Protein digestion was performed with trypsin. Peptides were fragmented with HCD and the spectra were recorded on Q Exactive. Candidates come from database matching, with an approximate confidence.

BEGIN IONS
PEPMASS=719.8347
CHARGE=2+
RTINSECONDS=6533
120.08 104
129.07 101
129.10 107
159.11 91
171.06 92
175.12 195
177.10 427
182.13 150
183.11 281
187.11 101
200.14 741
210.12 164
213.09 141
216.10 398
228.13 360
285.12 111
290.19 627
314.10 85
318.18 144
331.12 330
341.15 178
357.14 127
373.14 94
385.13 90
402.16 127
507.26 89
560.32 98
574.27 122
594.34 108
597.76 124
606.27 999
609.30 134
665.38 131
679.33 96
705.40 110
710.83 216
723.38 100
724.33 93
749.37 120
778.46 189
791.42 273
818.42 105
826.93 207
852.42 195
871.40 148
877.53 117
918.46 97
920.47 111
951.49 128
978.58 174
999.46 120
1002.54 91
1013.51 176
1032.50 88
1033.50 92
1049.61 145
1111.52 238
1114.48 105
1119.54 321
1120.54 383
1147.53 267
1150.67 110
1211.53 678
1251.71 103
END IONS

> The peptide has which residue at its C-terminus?
R (arginine).

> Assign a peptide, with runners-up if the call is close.
QVPDQFDM(ox)SSLR
Match probability: 0.99
Close rivals: none in contention

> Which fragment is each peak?
* 175.12 = y1
* 609.30 = y5
* 724.33 = y6
* 871.40 = y7
* 999.46 = y8
* 1114.48 = y9
* 1211.53 = y10
* 606.27 = y10²⁺
* 228.13 = b2
* 1147.53 = y10-CH4SO
* 574.27 = y10-CH4SO²⁺
* 597.76 = y10-NH3²⁺
* 210.12 = b2-H2O
* 200.14 = a2
* 710.83 = prec-H2O²⁺
* 341.15 = internal-PDQ
* 120.08 = Imm-F

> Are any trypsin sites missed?
None present.

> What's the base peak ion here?
You are looking at y10²⁺ at m/z 606.27, which corresponds to the last 10 residues (PDQFDMSSLR), charge 2+.